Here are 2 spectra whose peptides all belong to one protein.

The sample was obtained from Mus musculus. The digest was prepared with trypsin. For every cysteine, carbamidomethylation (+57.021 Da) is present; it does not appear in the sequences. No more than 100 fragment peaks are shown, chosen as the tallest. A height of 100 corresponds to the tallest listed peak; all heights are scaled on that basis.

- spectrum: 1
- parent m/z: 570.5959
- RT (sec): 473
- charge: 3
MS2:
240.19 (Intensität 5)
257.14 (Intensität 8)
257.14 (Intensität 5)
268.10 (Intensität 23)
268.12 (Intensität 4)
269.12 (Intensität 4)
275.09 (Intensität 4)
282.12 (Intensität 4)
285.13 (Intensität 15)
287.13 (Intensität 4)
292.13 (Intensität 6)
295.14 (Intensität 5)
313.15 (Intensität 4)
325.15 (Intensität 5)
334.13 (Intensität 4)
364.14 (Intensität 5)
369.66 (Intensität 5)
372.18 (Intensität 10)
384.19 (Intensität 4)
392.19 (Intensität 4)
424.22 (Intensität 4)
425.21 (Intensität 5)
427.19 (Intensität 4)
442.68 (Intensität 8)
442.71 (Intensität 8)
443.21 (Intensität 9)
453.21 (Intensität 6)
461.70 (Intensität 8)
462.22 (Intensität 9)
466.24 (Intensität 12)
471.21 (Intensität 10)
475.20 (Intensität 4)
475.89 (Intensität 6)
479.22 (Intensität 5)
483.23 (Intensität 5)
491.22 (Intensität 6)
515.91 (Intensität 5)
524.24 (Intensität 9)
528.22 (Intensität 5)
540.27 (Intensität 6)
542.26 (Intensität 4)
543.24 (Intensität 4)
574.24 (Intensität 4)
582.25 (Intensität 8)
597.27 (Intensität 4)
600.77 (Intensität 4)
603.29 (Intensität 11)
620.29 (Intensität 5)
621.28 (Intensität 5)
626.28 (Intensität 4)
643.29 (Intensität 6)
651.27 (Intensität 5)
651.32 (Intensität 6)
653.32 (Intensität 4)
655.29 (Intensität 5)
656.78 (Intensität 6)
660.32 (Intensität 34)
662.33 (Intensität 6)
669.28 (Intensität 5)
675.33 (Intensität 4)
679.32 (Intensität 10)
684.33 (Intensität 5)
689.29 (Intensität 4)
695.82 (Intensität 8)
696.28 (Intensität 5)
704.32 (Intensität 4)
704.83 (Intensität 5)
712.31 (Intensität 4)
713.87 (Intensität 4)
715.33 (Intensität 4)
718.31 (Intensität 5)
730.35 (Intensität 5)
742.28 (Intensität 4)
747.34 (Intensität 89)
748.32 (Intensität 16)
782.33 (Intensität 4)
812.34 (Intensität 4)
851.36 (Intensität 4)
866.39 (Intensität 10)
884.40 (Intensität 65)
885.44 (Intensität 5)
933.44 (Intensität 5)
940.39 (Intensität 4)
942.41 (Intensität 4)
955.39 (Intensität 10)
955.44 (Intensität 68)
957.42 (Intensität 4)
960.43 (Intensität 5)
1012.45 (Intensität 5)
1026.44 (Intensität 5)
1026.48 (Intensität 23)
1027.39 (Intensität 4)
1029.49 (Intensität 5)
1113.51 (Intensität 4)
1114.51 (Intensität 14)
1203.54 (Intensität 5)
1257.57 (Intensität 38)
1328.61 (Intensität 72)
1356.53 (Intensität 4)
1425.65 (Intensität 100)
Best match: FHPAGSSAAHSGHYQR
Confidence in the match: 0.99
Fragment assignments:
466.24 → y3
603.29 → y4
660.32 → y5
747.34 → y6
884.40 → y7
442.71 → y7²⁺
955.44 → y8
1026.48 → y9
1113.51 → y10
600.77 → y11²⁺
1257.57 → y12
1328.61 → y13
1425.65 → y14
475.89 → y14³⁺
285.13 → b2
597.27 → b6
643.29 → y5-NH3
866.39 → y7-H2O
620.29 → y12-H2O²⁺
704.32 → y14-H2O²⁺
704.83 → y14-NH3²⁺
257.14 → a2
282.12 → int HSG
292.13 → int YQ
313.15 → int PAGS
471.21 → int PAGSSA
443.21 → y7²⁺ 13C

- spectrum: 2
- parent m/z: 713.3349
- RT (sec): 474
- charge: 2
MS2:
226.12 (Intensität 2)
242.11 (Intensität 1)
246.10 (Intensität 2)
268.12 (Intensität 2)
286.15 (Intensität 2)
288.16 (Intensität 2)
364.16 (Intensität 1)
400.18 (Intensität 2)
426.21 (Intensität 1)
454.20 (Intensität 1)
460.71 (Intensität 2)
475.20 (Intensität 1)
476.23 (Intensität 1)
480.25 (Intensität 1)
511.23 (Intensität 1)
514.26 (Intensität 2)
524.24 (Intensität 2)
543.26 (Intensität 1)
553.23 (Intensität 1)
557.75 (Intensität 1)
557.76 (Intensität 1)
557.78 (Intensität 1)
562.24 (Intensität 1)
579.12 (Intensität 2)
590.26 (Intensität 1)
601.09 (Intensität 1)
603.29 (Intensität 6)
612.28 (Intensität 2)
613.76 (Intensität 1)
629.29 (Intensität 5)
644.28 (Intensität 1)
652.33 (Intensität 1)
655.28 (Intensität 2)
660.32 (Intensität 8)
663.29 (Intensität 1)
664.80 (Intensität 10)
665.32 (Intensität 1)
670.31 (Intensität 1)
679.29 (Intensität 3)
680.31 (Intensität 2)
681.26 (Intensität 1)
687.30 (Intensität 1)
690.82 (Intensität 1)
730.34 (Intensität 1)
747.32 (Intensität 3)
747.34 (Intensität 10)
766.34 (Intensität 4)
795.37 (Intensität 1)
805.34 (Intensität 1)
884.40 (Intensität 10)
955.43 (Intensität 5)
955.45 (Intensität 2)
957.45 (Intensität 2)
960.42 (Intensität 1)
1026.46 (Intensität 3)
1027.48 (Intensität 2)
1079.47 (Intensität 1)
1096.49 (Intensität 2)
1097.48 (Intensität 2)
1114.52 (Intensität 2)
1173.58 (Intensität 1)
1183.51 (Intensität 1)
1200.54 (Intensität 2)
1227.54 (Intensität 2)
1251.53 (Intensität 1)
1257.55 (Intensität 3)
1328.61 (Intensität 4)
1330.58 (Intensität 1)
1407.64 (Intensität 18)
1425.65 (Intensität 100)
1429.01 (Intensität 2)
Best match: PAGSSAAHSGHYQR
Confidence in the match: 0.90
Fragment assignments:
603.29 → y4
660.32 → y5
747.34 → y6
884.40 → y7
955.45 → y8
1026.46 → y9
1200.54 → y11
1257.55 → y12
629.29 → y12²⁺
1328.61 → y13
664.80 → y13²⁺
226.12 → b3
400.18 → b5
766.34 → b9
960.42 → b11
562.24 → b12²⁺
1251.53 → b13
286.15 → y2-NH3
730.34 → y6-NH3
1096.49 → y10-NH3
1183.51 → y11-NH3
524.24 → b7-H2O
805.34 → b10-H2O
1425.65 → prec

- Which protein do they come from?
  Zona pellucida sperm-binding protein 2 (Zp2, P20239).

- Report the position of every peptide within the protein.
  FHPAGSSAAHSGHYQR (570-585), PAGSSAAHSGHYQR (572-585).

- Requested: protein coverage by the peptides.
  16 of 713 residues, which is 2%.